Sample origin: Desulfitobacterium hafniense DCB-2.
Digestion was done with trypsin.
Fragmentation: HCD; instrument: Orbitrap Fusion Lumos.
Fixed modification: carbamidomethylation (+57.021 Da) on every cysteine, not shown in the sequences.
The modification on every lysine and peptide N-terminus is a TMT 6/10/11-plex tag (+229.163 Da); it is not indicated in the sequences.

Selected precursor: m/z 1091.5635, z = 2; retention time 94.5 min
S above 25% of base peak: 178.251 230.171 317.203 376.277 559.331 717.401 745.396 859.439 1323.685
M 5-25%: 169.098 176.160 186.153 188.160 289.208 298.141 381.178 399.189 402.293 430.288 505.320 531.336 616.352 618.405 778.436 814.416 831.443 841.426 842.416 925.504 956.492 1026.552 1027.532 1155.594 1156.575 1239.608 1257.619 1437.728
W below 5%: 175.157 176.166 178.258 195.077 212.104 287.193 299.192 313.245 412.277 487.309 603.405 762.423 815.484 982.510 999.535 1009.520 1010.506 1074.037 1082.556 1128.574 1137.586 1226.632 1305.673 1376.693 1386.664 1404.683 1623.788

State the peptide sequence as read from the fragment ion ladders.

Precursor m/z 1091.5635 at 2+ works out to 2181.112 Da neutral mass.

y series, reading in from the C-terminus, initial value water plus a proton (19.018):
y1 376.277: +357.259 = K(+229.16)
y2 505.320: +129.043 = E
y3 618.405: +113.085 = L/I
y4 778.436: +160.031 = C(+57.02)
y5 925.504: +147.068 = F
y6 1026.552: +101.048 = T
y7 1155.594: +129.042 = E
y8 1226.632: +71.038 = A
y9 1323.685: +97.053 = P
y10 1437.728: +114.043 = N
y 1623.788: +186.060 = a gap (could be W, or A + D, or E + G, in either order)
The last y ion falls 558.33 short of MH+, which corresponds to unidentified residues

Reading the b ions from the N-terminus, with a proton (1.007) as the start:
b1 317.203: +316.196 = S with the terminal +229.16
b2 430.288: +113.085 = L/I
b3 559.331: +129.043 = E
b4 616.352: +57.021 = G
b5 745.396: +129.044 = E
b6 859.439: +114.043 = N
b7 956.492: +97.053 = P
b8 1027.532: +71.040 = A
b9 1156.575: +129.043 = E
b10 1257.619: +101.044 = T
b11 1404.683: +147.064 = F

The match is SLEGENPAETFCLEK (calculated mass 2181.103 Da). The mass differences alone cannot distinguish L from I.

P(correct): 0.99
Peak assignments: {"internal PA": 169.098, "internal NP": 212.104, "cleaved tag": 230.171, "a1": 289.208, "internal PAE": 298.141, "b1": 317.203, "y1": 376.277, "internal PAET": 399.189, "a2": 402.293, "b2-H2O": 412.277, "b2": 430.288, "y2-H2O": 487.309, "y2": 505.320, "a3": 531.336, "b3": 559.331, "b4": 616.352, "y3": 618.405, "a5": 717.401, "b5": 745.396, "y4": 778.436, "a6": 831.443, "b6-H2O": 841.426, "b6-NH3": 842.416, "b6": 859.439, "y5": 925.504, "b7": 956.492, "a8": 999.535, "b8-H2O": 1009.520, "b8-NH3": 1010.506, "y6": 1026.552, "b8": 1027.532, "precursor-H2O++": 1082.556, "a9": 1128.574, "y7-H2O": 1137.586, "y7": 1155.594, "b9": 1156.575, "y8": 1226.632, "b10-H2O": 1239.608, "b10": 1257.619, "y9-H2O": 1305.673, "y9": 1323.685, "a11": 1376.693, "b11": 1404.683, "y10": 1437.728, "y12": 1623.788}